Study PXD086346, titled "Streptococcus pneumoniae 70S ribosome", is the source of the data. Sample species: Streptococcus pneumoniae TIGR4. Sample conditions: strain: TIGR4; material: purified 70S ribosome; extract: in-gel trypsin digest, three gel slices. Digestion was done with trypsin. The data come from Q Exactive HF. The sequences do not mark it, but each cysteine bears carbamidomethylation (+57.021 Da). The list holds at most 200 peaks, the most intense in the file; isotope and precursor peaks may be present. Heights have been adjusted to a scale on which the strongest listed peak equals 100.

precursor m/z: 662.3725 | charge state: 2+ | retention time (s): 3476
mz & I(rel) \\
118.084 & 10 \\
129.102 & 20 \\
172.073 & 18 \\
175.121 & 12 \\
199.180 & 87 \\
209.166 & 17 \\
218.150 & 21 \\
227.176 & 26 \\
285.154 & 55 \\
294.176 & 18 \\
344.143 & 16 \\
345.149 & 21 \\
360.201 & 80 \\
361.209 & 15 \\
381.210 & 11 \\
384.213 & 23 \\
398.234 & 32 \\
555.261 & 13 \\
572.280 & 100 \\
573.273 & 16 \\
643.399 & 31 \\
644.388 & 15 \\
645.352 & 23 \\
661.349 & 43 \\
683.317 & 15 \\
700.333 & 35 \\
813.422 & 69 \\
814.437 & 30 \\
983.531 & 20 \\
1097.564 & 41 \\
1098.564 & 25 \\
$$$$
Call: LINGLLQPDQGR
ID confidence: confident
Chemical formula: C57H98N18O18 | Matched intensity: 68% | Backbone bonds with an ion: 8 of 11 | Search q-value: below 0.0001 | Source protein: ABC transporter, ATP-binding protein (SP_1715, A0A0H2UR55) | Species: Streptococcus pneumoniae
Peak identities: 172.07 -> int NG | 175.12 -> y1 | 199.18 -> a2 | 209.17 -> b2-H2O | 227.18 -> b2 | 285.15 -> int ING | 360.20 -> y3 | 381.21 -> b4-NH3 | 398.23 -> b4 | 555.26 -> y5-NH3 | 572.28 -> y5 | 683.32 -> y6-NH3 | 700.33 -> y6 | 813.42 -> y7 | 983.53 -> y9 | 1097.56 -> y10 | 1098.56 -> y10 isotope